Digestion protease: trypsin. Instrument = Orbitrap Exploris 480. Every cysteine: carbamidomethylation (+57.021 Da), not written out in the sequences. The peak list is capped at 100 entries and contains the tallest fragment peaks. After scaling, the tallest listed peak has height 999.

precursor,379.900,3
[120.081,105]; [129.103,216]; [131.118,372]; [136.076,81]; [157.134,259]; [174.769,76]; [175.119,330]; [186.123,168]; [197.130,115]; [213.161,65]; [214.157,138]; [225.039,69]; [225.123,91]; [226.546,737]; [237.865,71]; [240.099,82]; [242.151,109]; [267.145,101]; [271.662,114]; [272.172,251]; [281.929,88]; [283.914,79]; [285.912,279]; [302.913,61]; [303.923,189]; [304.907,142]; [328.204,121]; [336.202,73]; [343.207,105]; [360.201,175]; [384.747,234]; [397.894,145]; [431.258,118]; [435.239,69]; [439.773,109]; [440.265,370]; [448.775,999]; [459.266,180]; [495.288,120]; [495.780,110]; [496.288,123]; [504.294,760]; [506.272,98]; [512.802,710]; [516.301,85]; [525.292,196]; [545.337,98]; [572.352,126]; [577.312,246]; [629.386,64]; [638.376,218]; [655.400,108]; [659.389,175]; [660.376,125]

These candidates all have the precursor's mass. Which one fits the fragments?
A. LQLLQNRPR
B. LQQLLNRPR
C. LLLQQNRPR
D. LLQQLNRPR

(B)

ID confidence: confident
Assigned peaks:
ion	m/z
y_1	175.12
a_2	214.16
b_2-NH3	225.12
b_2	242.15
y_4^2	271.66
y_2	272.17
y_5^2	328.20
y_6^2	384.75
y_7-NH3^2	440.27
y_7^2	448.78
y_8-NH3^2	504.29
y_8^2	512.80
y_4-NH3	525.29
y_5-NH3	638.38
y_5	655.40